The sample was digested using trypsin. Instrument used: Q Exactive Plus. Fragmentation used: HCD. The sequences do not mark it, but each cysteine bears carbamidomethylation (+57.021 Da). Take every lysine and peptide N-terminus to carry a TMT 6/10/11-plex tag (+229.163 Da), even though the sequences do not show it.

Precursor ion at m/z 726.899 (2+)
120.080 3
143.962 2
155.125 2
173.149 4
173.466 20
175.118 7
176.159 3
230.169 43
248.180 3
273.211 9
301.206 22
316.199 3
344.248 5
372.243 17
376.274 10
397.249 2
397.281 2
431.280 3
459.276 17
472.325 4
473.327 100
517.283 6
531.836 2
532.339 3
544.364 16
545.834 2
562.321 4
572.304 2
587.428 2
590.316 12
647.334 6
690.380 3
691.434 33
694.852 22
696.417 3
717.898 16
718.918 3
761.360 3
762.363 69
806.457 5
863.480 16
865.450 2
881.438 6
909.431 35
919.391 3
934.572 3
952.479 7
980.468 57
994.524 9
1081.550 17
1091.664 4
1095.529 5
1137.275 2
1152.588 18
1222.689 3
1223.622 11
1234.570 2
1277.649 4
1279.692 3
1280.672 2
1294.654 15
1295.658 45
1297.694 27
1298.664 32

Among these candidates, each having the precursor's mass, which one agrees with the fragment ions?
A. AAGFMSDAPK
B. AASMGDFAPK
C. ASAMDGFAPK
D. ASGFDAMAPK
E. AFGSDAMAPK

B. Match counts for b and y ions: 9 for A, 17 for B, 13 for C, 7 for D and 7 for E.

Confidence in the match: firm, 99%
Fragment matches: 473.327: y(2), 762.363: b(6), 980.468: b(8), 230.169: cleaved tag, 909.431: b(7), 691.434: y(4), 301.206: b(1), 1152.588: y(9), 372.243: b(2), 459.276: b(3), 1081.550: y(8), 544.364: y(3), 863.480: y(6), 717.898: precursor-H2O²⁺, 590.316: b(4), 376.274: y(1), 994.524: y(7), 273.211: a(1), 952.479: a(8), 647.334: b(5), 881.438: a(7), 806.457: y(5), 344.248: a(2), 562.321: a(4), 431.280: a(3), 120.080: imm(F), 572.304: b(4)-H2O